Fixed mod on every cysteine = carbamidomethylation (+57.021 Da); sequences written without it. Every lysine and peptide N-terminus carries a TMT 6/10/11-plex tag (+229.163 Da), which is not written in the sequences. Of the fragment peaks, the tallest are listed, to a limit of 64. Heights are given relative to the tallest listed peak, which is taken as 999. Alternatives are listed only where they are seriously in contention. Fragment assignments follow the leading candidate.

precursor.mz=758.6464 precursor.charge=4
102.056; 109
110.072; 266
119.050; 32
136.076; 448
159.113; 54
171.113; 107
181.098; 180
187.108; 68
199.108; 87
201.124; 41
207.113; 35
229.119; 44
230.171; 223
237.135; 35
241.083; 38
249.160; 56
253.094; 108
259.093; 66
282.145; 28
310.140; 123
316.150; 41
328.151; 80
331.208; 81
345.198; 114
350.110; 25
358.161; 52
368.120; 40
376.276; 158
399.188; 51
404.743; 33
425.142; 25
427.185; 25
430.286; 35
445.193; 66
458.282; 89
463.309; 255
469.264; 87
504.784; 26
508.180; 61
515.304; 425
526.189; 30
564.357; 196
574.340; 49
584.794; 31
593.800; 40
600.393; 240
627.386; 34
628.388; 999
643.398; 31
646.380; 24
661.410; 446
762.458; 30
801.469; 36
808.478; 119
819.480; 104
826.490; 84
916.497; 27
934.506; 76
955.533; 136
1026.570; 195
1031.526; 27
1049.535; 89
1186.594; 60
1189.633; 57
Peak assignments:
102.056  imm E
110.072  imm H
136.076  imm Y
159.113  internal SV-CO
171.113  internal LG
181.098  internal PT-H2O
187.108  internal SV
199.108  internal PT
201.124  internal IS
229.119  internal VE
230.171  cleaved tag
237.135  internal VH
241.083  internal EE-H2O
253.094  internal HD
259.093  internal EE
310.140  internal PTE-H2O
316.150  internal SVE
328.151  internal PTE
331.208  y4++
345.198  b1
358.161  internal VEE
368.120  internal HDD
376.276  y1
399.188  internal PTEA
425.142  internal HDDG
430.286  a2
445.193  internal SVEE
458.282  b2
463.309  y2
515.304  b3
564.357  y3
584.794  y9-H2O++
593.800  y9++
600.393  a4
628.388  b4
643.398  y4-H2O
661.410  y4
762.458  y5
801.469  y6-H2O
808.478  b6-H2O
819.480  y6
826.490  b6
916.497  y7-H2O
934.506  y7
955.533  b7
1026.570  b8
1031.526  y8-H2O
1049.535  y8
1186.594  y9
1189.633  b9
Candidates:
#1 DLGLPTEAYISVEEVHDDGTPTSK - almost certain
Modifications: only the fixed ones
Molecular formula: C127[13C]8H213N29[15N]2O47
Theoretical neutral mass: 3030.5439 Da
Share of listed intensity explained: 92%
Backbone bonds with an ion: 17 of 23
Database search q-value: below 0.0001
Protein match: 26S proteasome non-ATPase regulatory subunit 7 (Psmd7, P26516)
Position in protein: 130-153
Order not shown by the fragments: P5-T6, I10-V15

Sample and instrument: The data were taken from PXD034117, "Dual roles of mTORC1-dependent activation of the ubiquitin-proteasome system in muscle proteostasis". Sampled organism(s): Mus musculus. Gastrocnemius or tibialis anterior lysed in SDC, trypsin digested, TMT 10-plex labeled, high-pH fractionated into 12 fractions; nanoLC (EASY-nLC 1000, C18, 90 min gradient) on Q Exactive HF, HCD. The sample: material: skeletal muscle. For digestion, trypsin was used. Tandem mass spectra were obtained on Q Exactive HF.